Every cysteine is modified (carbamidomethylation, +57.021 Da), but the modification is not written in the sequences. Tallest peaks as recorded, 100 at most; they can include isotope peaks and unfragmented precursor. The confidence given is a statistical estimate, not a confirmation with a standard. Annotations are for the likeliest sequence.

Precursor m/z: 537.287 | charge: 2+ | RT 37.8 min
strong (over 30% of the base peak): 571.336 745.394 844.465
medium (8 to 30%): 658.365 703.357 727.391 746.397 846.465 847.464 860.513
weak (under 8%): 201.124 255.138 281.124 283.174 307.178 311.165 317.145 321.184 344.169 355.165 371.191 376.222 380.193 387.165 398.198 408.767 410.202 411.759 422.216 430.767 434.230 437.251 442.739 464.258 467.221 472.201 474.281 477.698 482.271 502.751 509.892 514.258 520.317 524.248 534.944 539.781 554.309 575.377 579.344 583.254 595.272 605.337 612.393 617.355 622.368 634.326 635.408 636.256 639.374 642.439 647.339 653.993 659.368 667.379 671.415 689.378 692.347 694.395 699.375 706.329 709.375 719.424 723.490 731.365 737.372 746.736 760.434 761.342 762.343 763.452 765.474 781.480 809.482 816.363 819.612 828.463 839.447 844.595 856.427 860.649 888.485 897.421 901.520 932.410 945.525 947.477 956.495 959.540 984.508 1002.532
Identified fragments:
474.281: y3 +IWR
571.336: y4 +P
658.365: y5 +S
745.394: y6 +S
844.465: y7 +V
1002.532: y9 +GT
344.169: y2-NH3
554.309: y4-NH3
727.391: y6-H2O
464.258: y8-H2O^2+
398.198: b5-H2O
201.124: internal TV
371.191: internal VSSP
659.368: y5 iso1
746.397: y6 iso1
Plausible peptides:
  AGTVSSPIWR (almost certain)
Molecular formula: C48H76N14O14; Explained intensity: 46%; Backbone bonds with an ion: 6 of 9; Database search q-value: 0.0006

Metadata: Cleavage enzyme: trypsin. Instrument: timsTOF Pro.